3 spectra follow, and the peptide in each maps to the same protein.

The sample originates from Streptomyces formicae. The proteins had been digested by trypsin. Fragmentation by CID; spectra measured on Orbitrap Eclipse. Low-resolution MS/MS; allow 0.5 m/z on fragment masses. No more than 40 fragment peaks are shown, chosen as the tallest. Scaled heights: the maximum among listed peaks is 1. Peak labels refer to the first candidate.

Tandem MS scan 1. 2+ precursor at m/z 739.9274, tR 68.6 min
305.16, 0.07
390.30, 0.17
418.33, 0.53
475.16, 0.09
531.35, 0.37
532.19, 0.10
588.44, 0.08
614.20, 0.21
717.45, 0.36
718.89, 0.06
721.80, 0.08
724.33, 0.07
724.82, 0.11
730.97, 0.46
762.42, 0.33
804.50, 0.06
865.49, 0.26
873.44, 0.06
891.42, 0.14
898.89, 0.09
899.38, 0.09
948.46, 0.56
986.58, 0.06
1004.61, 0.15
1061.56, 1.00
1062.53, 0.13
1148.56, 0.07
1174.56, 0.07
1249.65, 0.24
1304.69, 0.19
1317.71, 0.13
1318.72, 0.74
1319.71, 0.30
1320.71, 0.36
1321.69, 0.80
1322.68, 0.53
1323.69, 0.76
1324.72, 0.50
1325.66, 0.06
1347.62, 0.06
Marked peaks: 1061.56: y11, 948.46: y10, 418.33: b1 or y4, 730.97: precursor-H2O++, 531.35: b2, 717.45: b4, 762.42: y8, 1304.69: b11, 390.30: a1, 1004.61: b7, 891.42: y9, 1062.53: y11 isotope, 532.19: b2 isotope, 475.16: y5, 588.44: b3, 1148.56: b9, 986.58: b7-H2O, 804.50: b5
Matches:
  [TMTpro]-LLGESSIGSGVR - high

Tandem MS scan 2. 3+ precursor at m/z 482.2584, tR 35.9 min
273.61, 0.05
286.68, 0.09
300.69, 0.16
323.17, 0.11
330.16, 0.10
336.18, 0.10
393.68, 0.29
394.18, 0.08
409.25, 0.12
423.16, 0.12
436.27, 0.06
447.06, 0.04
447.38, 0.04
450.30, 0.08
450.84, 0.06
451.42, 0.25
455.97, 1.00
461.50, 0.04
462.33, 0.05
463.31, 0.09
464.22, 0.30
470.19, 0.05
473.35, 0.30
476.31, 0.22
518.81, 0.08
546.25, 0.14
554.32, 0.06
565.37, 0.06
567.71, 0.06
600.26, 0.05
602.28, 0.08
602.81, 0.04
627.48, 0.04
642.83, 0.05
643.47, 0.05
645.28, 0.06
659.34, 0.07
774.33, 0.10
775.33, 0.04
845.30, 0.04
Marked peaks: 393.68: b5++, 476.31: precursor-H2O+++, 300.69: b3++, 546.25: y4, 409.25: y3, 423.16: y7++, 330.16: y5++, 774.33: y6, 336.18: b4++, 463.31: b2, 518.81: b7++, 450.30: b6++, 659.34: y5, 554.32: b8++, 273.61: y4++, 600.26: b3, 845.30: y7, 775.33: y6 isotope
Matches:
  [TMTpro]-TGHADLHAYR - high

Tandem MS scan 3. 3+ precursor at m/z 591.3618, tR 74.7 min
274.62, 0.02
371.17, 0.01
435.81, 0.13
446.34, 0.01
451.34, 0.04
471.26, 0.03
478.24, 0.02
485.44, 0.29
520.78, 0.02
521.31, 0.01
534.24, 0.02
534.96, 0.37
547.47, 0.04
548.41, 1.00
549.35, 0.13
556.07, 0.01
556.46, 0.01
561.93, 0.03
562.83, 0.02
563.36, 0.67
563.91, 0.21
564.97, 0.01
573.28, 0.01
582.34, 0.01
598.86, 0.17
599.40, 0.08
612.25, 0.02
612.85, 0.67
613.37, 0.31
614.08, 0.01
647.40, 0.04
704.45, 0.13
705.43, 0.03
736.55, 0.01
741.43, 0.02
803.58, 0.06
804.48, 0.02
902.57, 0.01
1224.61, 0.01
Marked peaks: 548.41: y2, 563.36: b7++, 612.85: b8++, 534.96: b6++, 485.44: b5++, 704.45: y4, 549.35: y2 isotope, 435.81: b4++, 803.58: y5, 647.40: y3, 451.34: y1, 705.43: y4 isotope, 274.62: y2++, 741.43: b3, 804.48: y5 isotope, 902.57: y6
Matches:
  [TMTpro]-IWHEVVGVPK[TMTpro] - high

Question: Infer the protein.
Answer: Alanine--tRNA ligase (alaS, A0A291Q3J4).

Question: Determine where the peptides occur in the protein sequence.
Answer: IWHEVVGVPK (138-147), TGHADLHAYR (445-454), LLGESSIGSGVR (691-702).

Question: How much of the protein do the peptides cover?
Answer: Coverage by residue: 32 of 889 (4%).